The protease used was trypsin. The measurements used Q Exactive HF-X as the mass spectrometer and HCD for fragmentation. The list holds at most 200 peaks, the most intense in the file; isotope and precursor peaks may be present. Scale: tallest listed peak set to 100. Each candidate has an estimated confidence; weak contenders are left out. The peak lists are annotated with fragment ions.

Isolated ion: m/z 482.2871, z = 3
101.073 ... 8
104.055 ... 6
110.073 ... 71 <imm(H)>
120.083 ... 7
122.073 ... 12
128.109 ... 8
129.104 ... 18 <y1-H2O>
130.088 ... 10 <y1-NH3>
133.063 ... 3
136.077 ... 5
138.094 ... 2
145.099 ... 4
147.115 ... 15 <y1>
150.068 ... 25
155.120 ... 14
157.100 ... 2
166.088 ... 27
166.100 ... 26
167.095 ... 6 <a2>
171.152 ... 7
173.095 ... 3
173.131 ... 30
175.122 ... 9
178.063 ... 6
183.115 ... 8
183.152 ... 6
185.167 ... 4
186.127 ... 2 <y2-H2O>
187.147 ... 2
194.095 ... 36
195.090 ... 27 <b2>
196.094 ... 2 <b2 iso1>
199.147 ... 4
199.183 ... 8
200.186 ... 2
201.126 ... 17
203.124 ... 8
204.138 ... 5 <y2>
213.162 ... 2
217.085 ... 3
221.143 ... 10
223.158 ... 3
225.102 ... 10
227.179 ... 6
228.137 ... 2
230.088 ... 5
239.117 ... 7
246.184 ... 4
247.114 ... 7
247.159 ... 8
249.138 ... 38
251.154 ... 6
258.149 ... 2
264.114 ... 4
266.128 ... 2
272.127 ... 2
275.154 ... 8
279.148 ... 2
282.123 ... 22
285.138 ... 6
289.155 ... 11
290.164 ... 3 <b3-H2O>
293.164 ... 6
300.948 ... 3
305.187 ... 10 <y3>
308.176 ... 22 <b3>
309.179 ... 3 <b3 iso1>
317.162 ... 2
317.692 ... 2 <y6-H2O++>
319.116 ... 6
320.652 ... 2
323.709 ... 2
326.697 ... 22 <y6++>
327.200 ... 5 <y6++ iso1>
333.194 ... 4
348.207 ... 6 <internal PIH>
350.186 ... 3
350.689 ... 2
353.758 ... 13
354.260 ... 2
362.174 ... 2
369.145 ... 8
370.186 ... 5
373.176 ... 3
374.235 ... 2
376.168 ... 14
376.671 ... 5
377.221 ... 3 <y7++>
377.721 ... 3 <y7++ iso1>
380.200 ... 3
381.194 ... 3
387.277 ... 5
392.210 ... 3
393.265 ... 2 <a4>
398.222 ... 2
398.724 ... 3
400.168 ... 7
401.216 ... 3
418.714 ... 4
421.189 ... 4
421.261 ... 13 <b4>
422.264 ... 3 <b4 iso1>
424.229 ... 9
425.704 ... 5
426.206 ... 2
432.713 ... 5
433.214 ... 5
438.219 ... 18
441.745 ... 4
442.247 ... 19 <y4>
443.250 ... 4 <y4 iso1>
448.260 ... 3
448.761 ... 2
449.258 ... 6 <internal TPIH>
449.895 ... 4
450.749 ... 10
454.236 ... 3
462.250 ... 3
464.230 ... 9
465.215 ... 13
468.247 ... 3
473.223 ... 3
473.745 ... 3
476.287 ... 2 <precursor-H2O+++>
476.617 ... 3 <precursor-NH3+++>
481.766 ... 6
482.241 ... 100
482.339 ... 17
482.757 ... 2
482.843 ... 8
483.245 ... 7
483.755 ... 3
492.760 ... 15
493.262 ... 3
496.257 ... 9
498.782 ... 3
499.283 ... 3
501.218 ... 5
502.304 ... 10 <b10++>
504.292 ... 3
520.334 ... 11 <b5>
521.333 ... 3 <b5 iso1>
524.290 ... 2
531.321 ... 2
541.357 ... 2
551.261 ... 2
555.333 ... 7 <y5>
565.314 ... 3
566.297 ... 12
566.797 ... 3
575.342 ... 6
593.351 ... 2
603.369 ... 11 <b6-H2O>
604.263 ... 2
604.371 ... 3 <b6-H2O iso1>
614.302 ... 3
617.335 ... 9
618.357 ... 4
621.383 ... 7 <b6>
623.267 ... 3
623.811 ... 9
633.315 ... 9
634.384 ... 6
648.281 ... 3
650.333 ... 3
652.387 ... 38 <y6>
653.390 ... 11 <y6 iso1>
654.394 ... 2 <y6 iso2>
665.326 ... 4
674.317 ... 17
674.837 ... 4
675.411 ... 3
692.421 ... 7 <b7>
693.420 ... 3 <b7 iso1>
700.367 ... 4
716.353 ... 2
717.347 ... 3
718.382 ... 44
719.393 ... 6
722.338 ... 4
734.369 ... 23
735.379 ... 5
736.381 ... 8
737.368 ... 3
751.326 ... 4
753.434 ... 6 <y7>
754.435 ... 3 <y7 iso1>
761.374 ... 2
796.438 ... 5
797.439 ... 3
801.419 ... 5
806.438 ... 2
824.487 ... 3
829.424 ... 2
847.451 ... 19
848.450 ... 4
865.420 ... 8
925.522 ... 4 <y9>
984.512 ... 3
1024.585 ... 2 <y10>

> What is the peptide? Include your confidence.
GHLIVTATPIHTGK - 0.99
Likely also present: VTDFHLTHYGTR/3 at m/z 482.91, with y1 = 175.12 | b2 = 201.13 | y3 = 333.19 | y4 = 496.26 | y5 = 633.32 | y6 = 734.37 | y7 = 847.45 | y8 = 984.51